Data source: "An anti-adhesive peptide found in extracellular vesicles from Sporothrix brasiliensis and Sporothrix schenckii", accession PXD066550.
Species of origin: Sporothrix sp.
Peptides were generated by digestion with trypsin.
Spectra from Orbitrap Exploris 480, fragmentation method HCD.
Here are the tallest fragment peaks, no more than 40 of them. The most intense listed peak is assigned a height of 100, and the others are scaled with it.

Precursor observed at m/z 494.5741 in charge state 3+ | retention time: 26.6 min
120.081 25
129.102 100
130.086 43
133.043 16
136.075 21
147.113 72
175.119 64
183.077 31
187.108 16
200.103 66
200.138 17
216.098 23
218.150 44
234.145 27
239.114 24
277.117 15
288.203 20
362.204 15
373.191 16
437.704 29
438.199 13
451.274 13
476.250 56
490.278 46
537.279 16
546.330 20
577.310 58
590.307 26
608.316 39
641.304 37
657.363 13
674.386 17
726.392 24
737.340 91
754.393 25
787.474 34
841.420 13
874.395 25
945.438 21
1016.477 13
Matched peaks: 175.119 [y1 +R]; 490.278 [y4 +PAF]; 577.310 [y5 +S]; 737.340 [y6 +C(cam)]; 874.395 [y7 +H]; 437.704 [y7++]; 945.438 [y8 +A]; 1016.477 [y9 +A]; 239.114 [b2 +HT]; 537.279 [b5 +NLA]; 608.316 [b6 +A]; 373.191 [b7++ +H]; 590.307 [b6-H2O]; 120.081 [immonium F]; 133.043 [immonium C(cam)]
First choice: HTNLAAHC(cam)SPAFR, probability 99%
Modifications: carbamidomethylation on C8
Molecular formula: C63H96N22O18S
Monoisotopic mass: 1480.6994 Da
Mass error: +0.7 ppm
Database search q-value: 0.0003
Neutral mass: 1480.700 Da